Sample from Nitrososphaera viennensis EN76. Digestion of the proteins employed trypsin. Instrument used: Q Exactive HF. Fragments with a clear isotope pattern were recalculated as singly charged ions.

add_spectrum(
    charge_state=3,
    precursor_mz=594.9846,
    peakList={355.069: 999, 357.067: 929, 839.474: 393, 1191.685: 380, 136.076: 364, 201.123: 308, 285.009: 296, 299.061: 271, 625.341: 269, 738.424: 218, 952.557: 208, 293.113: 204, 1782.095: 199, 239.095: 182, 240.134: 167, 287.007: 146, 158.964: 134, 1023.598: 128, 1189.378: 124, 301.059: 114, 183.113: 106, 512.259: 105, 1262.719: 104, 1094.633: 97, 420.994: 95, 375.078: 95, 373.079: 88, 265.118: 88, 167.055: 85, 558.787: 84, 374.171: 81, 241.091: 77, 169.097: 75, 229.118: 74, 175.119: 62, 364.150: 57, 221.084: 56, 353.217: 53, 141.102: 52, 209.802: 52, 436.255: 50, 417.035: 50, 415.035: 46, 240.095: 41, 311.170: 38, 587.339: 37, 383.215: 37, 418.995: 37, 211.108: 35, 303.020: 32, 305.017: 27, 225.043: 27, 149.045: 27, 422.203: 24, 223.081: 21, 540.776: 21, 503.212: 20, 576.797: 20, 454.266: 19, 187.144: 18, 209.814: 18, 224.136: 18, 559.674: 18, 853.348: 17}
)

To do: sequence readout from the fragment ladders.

At charge 3+, a precursor m/z of 594.9846 gives a neutral mass of 1781.932 Da.

y ions: C-terminus first, starting mass water plus a proton (19.018):
y1 175.119: +156.101 = R
y3 383.215: +208.096 = possibly A + H
y4 512.259: +129.044 = E
y5 625.341: +113.082 = L/I
y6 738.424: +113.083 = L/I
y7 839.474: +101.050 = T
y8 952.557: +113.083 = L/I
y9 1023.598: +71.041 = A
y10 1094.633: +71.035 = A
y11 1191.685: +97.052 = P
y12 1262.719: +71.034 = A
Interval from the last y ion to the full peptide (MH+): 520.22 = a gap, not read here

Sequence with mass gaps: [520.22 Da]APAALTLLE[208.096 Da]R. Each L may be isoleucine.

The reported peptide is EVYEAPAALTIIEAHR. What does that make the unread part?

The gap of 520.22 is EVYE, calculated 520.217.
The gap of 208.096 is AH, calculated 208.096.
Its calculated mass is 1781.931 Da, and the precursor gives 1781.932.

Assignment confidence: firm
Assigned peaks:
136.08  imm Y
175.12  y1
201.12  a2
211.11  b2-H2O
229.12  b2
240.13  int APA
311.17  int APAA
353.22  int PAAL
364.15  int YEA
374.17  b3-H2O
383.22  y3
454.27  int PAALT
503.21  b4-H2O
512.26  y4
587.34  y11-H2O++
625.34  y5
738.42  y6
839.47  y7
952.56  y8
1023.60  y9
1094.63  y10
1191.69  y11
1262.72  y12